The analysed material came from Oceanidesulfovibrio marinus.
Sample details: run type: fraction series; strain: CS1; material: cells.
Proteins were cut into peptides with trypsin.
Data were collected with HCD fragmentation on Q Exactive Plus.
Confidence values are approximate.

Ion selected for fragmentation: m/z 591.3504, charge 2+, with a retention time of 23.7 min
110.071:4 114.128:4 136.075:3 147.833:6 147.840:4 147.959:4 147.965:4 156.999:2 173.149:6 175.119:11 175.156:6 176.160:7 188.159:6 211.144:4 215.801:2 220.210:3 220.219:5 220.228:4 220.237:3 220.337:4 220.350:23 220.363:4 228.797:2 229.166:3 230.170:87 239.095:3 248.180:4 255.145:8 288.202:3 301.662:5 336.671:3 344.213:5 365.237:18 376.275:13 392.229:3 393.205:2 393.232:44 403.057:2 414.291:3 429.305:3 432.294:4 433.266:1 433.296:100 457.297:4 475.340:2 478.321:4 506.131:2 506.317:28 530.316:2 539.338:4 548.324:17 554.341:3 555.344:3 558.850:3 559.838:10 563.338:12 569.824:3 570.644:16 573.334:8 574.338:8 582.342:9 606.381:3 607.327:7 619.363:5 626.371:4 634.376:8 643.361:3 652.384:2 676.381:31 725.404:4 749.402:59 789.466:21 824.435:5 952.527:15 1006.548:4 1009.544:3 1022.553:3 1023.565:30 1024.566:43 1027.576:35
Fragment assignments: 376.275 y1 +K[TMT6plex]; 433.296 y2 +G; 548.324 y3 +N[Deamidated]; 619.363 y4 +A; 676.381 y5 +G; 789.466 y6 +L; 393.232 b1 +[TMT6plex]-Y; 506.317 b2 +L; 563.338 b3 +G; 634.376 b4 +A; 749.402 b5 +N[Deamidated]; 530.316 y3-H2O; 365.237 a1; 478.321 a2; 606.381 a4; 582.342 prec-H2O^2+; 136.075 Imm-Y; 230.170 cleaved tag
First choice: [TMT6plex]-YLGAN[Deamidated]GK[TMT6plex]
Match confidence: 99%
Formula: C48[13C]8H90N10[15N]2O15
Calculated monoisotopic mass: 1180.6858 Da
Intensity explained: 54%
Backbone bonds with an ion: 6 of 6
Protein: PHP domain-containing protein (DQK91_09985, A0A6P1ZKV6)
Taxon: Oceanidesulfovibrio marinus
Measured neutral mass: 1180.686 Da